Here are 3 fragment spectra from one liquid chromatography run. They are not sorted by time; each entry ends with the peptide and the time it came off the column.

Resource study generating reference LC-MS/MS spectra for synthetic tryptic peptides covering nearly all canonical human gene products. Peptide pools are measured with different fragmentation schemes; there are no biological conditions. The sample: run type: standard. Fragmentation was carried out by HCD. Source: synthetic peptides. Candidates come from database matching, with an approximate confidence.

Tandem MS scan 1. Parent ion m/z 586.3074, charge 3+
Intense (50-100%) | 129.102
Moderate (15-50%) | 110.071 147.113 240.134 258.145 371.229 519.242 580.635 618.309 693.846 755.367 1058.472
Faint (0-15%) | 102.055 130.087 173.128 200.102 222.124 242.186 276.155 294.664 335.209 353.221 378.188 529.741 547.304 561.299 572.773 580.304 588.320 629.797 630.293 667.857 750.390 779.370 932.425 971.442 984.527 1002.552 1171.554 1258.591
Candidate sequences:
- EKIKSISSEHVNEEK, probability 0.99
Assignments: 102.055 [a1] | 110.071 [immonium H] | 129.102 [y1-H2O] | 130.087 [y1-NH3] | 147.113 [y1] | 240.134 [b2-H2O] | 242.186 [internal KI] | 258.145 [b2] | 276.155 [y2] | 353.221 [b3-H2O] | 371.229 [b3] | 378.188 [y6^2] | 519.242 [y4] | 529.741 [y9^2] | 561.299 [b10-H2O^2] | 580.304 [parent-H2O^3] | 580.635 [parent-NH3^3] | 618.309 [y5] | 629.797 [y11^2] | 667.857 [b12-H2O^2] | 693.846 [y12^2] | 750.390 [y13^2] | 755.367 [y6] | 971.442 [y8] | 984.527 [b9-H2O] | 1002.552 [b9] | 1058.472 [y9] | 1171.554 [y10] | 1258.591 [y11]
Retention time: 14.3 min

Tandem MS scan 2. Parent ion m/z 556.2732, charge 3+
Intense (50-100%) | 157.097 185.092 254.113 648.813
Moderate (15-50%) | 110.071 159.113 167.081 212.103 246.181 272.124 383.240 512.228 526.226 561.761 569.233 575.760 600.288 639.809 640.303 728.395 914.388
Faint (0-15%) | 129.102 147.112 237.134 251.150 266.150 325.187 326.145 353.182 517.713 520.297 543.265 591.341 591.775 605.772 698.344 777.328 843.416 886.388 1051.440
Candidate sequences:
- SPSVPNNQDHAHHVK, probability 0.99
Assignments: 110.071 [immonium H] | 129.102 [y1-H2O] | 147.112 [y1] | 157.097 [a2] | 167.081 [b2-H2O] | 185.092 [b2] | 212.103 [internal PN] | 237.134 [internal HV] | 246.181 [y2] | 254.113 [b3-H2O] | 272.124 [b3] | 326.145 [internal PNN] | 353.182 [b4-H2O] | 383.240 [y3] | 520.297 [y4] | 543.265 [y9^2] | 569.233 [internal PNNQD] | 591.341 [y5] | 591.775 [y10-NH3^2] | 600.288 [y10^2] | 639.809 [y11-H2O^2] | 640.303 [y11-NH3^2] | 648.813 [y11^2] | 698.344 [y12^2] | 728.395 [y6] | 843.416 [y7]
Retention time: 10.1 min

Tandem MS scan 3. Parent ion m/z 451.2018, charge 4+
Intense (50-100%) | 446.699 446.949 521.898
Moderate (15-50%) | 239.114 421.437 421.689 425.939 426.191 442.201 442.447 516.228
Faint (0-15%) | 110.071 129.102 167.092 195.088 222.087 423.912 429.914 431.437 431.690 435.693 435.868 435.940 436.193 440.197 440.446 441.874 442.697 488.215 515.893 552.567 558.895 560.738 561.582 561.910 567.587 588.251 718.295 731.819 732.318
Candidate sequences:
- THTGERPFQC[Carbamidomethyl]HSC[Carbamidomethyl]GK, probability 0.98
Assignments: 110.071 [immonium H] | 129.102 [y1-H2O] | 239.114 [b2] | 425.939 [y14^4] | 426.191 [y10^3] | 446.699 [parent-H2O^4] | 446.949 [parent-NH3^4] | 488.215 [y12^3] | 521.898 [y13^3] | 552.567 [b14^3] | 560.738 [y9^2] | 567.587 [y14^3] | 588.251 [y5] | 731.819 [y12^2] | 732.318 [y12^2 M+1]
Retention time: 11.0 min